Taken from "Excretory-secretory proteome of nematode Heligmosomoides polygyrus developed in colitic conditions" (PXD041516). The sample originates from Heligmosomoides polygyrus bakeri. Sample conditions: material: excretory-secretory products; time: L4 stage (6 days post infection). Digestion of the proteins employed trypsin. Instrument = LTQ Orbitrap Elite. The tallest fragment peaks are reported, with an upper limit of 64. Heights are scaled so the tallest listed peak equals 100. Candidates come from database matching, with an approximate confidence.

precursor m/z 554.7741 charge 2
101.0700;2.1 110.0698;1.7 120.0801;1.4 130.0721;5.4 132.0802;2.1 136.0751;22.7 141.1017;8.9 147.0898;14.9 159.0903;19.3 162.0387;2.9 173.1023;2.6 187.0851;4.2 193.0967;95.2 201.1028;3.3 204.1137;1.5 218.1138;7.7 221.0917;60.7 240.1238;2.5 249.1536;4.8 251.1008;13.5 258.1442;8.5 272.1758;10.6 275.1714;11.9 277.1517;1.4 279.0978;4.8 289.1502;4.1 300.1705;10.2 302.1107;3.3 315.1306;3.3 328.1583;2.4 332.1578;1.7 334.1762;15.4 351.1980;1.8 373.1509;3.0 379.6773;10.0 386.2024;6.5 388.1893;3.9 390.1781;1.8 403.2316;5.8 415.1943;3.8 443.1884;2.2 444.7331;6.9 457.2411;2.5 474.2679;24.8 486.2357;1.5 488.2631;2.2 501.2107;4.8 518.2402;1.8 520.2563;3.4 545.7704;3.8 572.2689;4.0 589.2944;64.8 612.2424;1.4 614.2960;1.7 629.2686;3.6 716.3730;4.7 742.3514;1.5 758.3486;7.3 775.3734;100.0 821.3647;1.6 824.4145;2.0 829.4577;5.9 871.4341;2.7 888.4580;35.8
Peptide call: GYLWDAQQK
Estimated confidence: near certain
Could also be: none
Modifications: none
Chemical formula: C51H73N13O15
Calculated monoisotopic mass: 1107.5349 Da
Precursor error: -1.1 ppm
Cleavages seen: 6 of 8
Protein: Venom allergen/ancylostoma secreted protein-like 9 (G4XWX8)
Residues: 58-66
Precursor neutral mass: 1107.534 Da
Order not shown by the fragments: G1-Y2, Q8-K9
Peak assignments:
- Q immonium, 101.0700
- Y immonium, 136.0751
- W immonium, 159.0903
- a2, 193.0967
- b2, 221.0917
- y2-NH3, 258.1442
- int(LW-CO), 272.1758
- y2, 275.1714
- int(LW), 300.1705
- int(DAQ), 315.1306
- b3, 334.1762
- int(WDA), 373.1509
- y6-NH3++, 379.6773
- y3-NH3, 386.2024
- y6++, 388.1893
- y3, 403.2316
- int(DAQQ), 443.1884
- y7++, 444.7331
- y4-NH3, 457.2411
- y4, 474.2679
- int(LWDA), 486.2357
- int(WDAQ), 501.2107
- b4, 520.2563
- precursor-H2O++, 545.7704
- y5-NH3, 572.2689
- y5, 589.2944
- y6-NH3, 758.3486
- y6, 775.3734
- y7-NH3, 871.4341
- y7, 888.4580